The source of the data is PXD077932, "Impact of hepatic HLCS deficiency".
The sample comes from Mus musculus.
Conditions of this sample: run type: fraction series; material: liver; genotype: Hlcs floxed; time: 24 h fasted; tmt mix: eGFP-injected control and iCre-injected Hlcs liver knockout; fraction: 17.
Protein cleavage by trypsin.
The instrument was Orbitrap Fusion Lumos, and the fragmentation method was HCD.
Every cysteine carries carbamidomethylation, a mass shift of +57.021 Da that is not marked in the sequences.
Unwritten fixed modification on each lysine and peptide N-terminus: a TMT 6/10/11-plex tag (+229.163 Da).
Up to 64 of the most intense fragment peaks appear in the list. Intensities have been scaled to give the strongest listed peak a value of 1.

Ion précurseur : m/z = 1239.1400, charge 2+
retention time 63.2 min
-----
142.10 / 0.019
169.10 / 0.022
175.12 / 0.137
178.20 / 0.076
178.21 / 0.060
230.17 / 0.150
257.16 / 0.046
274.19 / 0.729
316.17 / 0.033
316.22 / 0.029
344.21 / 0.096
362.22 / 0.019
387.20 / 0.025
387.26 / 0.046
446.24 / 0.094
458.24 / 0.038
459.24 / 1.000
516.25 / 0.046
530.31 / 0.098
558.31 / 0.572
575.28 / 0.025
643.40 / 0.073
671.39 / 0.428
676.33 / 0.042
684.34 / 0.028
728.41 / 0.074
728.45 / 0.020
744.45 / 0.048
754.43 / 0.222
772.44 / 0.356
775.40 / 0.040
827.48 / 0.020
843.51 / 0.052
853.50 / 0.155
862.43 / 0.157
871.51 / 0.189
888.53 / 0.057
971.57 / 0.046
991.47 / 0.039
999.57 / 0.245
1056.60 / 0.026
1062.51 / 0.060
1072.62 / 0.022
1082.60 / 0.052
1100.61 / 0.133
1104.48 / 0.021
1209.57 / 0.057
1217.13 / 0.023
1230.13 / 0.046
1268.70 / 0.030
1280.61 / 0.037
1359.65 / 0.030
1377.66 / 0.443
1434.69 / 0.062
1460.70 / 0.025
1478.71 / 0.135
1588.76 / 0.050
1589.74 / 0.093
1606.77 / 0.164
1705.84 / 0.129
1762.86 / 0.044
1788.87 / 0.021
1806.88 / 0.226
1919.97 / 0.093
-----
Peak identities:
mz,ion
175.12,y1 +R
274.19,y2 +V
446.24,y4 +GD
575.28,y5 +E
676.33,y6 +T
775.40,y7 +V
862.43,y8 +S
991.47,y9 +E
1062.51,y10 +A
1209.57,y11 +F
1280.61,y12 +A
1377.66,y13 +P
1478.71,y14 +T
1606.77,y15 +Q
1705.84,y16 +V
1806.88,y17 +T
1919.97,y18 +I
344.21,b1 +N
459.24,b2 +D
558.31,b3 +V
671.39,b4 +I
772.44,b5 +T
871.51,b6 +V
999.57,b7 +Q
1100.61,b8 +T
1268.70,b10 +PA
257.16,y2-NH3
1359.65,y13-H2O
1460.70,y14-H2O
1588.76,y15-H2O
1589.74,y15-NH3
1788.87,y17-H2O
754.43,b5-H2O
853.50,b6-H2O
1082.60,b8-H2O
316.22,a1
530.31,a3
643.40,a4
744.45,a5
843.51,a6
971.57,a7
1072.62,a8
1230.13,p-H2O++
169.10,internal PA
316.17,internal PAF
387.20,internal PAFA
516.25,internal PAFAE
230.17,tag ion
Best match: NDVITVQTPAFAESVTEGDVR
Certainty: 99%
Also possible: none
Modified residues: only the fixed ones | Theoretical neutral mass: 2476.2648 Da | Mass error: +0.2 ppm | Cleavages seen: 19 of 20 | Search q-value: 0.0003 | Protein match: Dihydrolipoyllysine-residue succinyltransferase component of 2-oxoglutarate dehydrogenase complex, mitochondrial (Dlst, Q9D2G2) | Protein positions: 69-89 | Species: Mus musculus | Observed mass: 2476.265 Da